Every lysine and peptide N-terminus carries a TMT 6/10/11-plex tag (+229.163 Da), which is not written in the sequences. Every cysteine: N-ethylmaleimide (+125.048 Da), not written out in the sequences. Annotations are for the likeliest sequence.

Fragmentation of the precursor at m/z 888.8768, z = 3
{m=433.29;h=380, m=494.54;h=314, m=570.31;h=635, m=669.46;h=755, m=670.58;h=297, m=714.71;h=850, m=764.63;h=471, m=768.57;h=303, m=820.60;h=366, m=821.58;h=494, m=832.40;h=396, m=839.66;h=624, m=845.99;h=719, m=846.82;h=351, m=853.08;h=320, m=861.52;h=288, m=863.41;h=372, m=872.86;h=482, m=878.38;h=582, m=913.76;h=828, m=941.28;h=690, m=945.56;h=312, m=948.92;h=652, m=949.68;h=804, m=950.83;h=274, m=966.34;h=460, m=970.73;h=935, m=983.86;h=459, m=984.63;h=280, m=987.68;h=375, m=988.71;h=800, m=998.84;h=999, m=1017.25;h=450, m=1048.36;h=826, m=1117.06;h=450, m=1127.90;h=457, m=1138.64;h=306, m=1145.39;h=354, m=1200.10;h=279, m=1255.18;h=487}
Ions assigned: 433.29 y2+ +GK | 570.31 y3+ +H | 669.46 y4+ +V | 768.57 y5+ +V | 1138.64 y9+ | 987.68 b5+ | 494.54 b5++ | 714.71 b9++ | 878.38 b12++ +VNN | 913.76 b13++ +A | 948.92 b14++ +A | 998.84 b15++ +V | 1048.36 b16++ +V | 1117.06 b17++ +H | 1145.39 b18++ +G | 839.66 y6+ or y14++ | 670.58 y4+ isotope
ID: EKVGDITILVNNAAVVHGK, probability 99%
Mass error: +5.4 ppm; Explained intensity: 47%; Protein match: Short-chain dehydrogenase/reductase 3 (Dhrs3, O88876); Residues: 112-130; Protein's organism: Mus musculus; Precursor neutral mass: 2663.609 Da; Residues the ladder does not order: E1-D5, I6-L9

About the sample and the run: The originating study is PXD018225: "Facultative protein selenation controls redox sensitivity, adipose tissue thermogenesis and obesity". Organism: Mus musculus. Proteins were cut into peptides with trypsin. Instrument: LTQ Orbitrap Velos, CID. Fragment m/z values are accurate only to about 0.5.